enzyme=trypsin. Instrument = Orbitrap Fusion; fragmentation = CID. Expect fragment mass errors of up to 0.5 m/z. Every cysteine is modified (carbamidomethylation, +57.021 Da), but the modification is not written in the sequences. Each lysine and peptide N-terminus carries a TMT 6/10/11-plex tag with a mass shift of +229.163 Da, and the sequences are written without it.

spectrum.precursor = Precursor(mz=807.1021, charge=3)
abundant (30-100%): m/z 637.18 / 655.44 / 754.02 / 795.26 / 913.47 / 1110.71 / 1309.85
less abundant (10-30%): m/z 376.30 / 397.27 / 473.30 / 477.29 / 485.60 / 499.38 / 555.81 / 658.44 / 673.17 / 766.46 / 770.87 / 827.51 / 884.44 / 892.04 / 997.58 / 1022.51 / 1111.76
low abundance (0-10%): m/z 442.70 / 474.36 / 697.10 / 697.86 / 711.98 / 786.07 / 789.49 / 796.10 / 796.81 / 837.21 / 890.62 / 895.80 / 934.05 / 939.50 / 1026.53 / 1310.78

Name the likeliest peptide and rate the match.
GGQWPELLPWLFECTK (confidence 99%)

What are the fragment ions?
y1 376.30 | y2 477.29 | y3 637.18 | y4 766.46 | y5 913.47 | y6 1026.53 | y8 1309.85 | y8^2+ 655.44 | y9^2+ 711.98 | b4 658.44 | b6 884.44 | b6^2+ 442.70 | b7 997.58 | b7^2+ 499.38 | b8 1110.71 | b8^2+ 555.81 | b11^2+ 754.02 | b12^2+ 827.51 | b13^2+ 892.04 | b15^2+ 1022.51 | b8 M+1 1111.76 | y8 M+1 1310.78

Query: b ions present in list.
b4, b6, b7, b8, b11, b12, b13 and b15.

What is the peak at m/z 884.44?
The peak at m/z 884.44 is assigned to b6, which represents the first 6 residues (GGQWPE), charge 1+.

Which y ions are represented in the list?
y1, y2, y3, y4, y5, y6, y8 and y9.

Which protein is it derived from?
Ran-binding protein 6 (PAPYR_8082, A0ABQ8UEQ8), residues 191 to 206.